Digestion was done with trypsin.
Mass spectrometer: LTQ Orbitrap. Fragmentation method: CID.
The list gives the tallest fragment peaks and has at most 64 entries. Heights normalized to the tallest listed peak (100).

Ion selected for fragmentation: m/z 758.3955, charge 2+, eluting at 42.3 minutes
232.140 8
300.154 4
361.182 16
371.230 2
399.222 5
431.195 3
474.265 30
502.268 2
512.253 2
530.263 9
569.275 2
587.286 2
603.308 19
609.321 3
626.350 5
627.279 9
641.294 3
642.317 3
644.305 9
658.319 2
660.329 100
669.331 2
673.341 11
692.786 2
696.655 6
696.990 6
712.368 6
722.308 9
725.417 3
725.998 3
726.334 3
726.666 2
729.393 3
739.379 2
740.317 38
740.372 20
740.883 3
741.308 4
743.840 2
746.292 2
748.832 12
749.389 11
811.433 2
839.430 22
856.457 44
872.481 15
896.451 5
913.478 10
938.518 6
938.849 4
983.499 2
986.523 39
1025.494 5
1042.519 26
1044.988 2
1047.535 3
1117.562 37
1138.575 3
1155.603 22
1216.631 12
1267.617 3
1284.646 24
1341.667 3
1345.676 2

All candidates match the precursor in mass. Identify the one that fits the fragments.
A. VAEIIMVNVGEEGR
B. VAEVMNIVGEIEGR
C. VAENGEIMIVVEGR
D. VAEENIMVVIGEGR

Best fit: B
Matched b and y ions: 9 for A, 21 for B, 9 for C and 9 for D.

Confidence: very high
Annotated peaks: 660.33 (y6), 856.46 (b8), 986.52 (y9), 1117.56 (y10), 474.27 (y4), 1042.52 (b10), 1284.65 (b12), 839.43 (b8-NH3), 1155.60 (b11), 603.31 (y5), 361.18 (y3), 872.48 (y8), 1216.63 (y11), 749.39 (prec-H2O++), 673.34 (y12++), 913.48 (b9), 627.28 (b6-NH3), 530.26 (b5), 644.31 (b6), 232.14 (y2), 399.22 (b4), 896.45 (b9-NH3), 1025.49 (b10-NH3), 300.15 (b3), 642.32 (y6-H2O), 1138.58 (b11-NH3), 1341.67 (b13), 431.20 (int AEVM), 1267.62 (b12-NH3), 1345.68 (y12), 739.38 (b7-H2O), 502.27 (a5), 512.25 (b5-H2O), 371.23 (a4)